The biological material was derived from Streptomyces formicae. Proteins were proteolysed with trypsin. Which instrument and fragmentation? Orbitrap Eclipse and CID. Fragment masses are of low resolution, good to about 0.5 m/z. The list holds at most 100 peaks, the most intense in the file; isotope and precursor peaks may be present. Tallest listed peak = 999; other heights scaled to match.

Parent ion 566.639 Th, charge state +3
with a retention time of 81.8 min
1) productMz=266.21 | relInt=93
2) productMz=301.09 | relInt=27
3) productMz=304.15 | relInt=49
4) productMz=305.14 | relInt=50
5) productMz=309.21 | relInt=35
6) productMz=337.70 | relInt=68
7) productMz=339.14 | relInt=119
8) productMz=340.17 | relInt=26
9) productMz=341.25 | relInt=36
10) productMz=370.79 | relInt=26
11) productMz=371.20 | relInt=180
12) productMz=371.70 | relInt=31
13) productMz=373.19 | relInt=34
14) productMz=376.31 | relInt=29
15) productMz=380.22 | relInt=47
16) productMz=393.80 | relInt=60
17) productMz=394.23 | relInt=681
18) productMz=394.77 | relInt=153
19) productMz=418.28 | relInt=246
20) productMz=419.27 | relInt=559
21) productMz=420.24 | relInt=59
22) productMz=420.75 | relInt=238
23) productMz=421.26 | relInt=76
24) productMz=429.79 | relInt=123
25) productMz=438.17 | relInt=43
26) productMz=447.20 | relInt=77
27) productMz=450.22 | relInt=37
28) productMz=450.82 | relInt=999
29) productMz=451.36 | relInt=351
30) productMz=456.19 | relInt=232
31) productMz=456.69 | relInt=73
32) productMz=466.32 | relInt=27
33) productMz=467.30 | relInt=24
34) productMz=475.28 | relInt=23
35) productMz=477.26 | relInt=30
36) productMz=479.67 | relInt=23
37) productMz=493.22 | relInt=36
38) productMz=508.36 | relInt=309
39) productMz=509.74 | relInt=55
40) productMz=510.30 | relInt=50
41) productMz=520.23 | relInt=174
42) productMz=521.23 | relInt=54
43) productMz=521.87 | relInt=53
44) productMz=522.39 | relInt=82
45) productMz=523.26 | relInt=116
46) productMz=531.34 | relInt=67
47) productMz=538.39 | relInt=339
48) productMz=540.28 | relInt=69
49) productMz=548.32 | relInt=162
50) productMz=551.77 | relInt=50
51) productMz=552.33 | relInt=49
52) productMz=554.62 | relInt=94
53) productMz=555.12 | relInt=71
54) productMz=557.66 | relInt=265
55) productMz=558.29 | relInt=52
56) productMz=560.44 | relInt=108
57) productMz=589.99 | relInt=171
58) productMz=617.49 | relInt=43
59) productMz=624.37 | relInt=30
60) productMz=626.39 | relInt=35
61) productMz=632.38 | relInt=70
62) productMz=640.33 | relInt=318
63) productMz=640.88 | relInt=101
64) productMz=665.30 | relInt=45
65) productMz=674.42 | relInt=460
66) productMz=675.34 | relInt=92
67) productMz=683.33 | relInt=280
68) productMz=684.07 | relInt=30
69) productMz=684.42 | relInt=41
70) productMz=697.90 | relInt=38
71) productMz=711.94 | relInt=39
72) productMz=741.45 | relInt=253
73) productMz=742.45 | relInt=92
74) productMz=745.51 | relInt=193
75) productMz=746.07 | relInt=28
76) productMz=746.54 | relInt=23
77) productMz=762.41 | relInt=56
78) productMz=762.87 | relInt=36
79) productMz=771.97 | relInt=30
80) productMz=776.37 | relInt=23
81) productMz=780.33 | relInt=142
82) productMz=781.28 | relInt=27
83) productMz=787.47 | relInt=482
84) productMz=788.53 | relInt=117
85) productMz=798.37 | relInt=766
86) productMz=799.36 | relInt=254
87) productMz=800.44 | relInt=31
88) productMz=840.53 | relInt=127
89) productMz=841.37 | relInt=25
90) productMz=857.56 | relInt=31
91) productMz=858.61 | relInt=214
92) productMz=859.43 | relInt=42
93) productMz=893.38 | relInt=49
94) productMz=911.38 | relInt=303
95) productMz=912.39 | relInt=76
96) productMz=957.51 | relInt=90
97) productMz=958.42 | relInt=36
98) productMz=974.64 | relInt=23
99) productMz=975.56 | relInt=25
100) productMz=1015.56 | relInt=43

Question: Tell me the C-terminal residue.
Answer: R (arginine).

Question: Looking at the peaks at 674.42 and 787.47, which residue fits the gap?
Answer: The match is leucine or isoleucine (L/I): gap 113.05, residue mass 113.08.

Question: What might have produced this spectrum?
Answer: (tmtpro)-AALGGLLDYTDER [99%]

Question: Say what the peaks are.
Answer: {"450.82": "b7++", "798.37": "y6", "394.23": "b6++", "419.27": "y3 or a2", "787.47": "b6", "674.42": "b5", "640.33": "b10++", "508.36": "b8++", "911.38": "y7", "683.33": "y5", "799.36": "y6 isotope", "456.19": "y7++", "520.23": "y4", "589.99": "b9++", "780.33": "y6-H2O", "788.53": "b6 isotope", "560.44": "b3", "675.34": "b5 isotope", "912.39": "y7 isotope", "521.23": "y4 isotope", "304.15": "y2", "665.30": "y5-H2O", "1015.56": "b8", "376.31": "b1"}

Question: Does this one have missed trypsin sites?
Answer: No missed sites.

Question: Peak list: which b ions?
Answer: b1, b3, b5, b6, b7, b8, b9 and b10.

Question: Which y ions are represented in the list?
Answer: y2, y4, y5, y6 and y7.

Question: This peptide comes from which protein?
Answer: Putative carboxypeptidase (KY5_7109, A0A291QKS6), residues 308 to 320.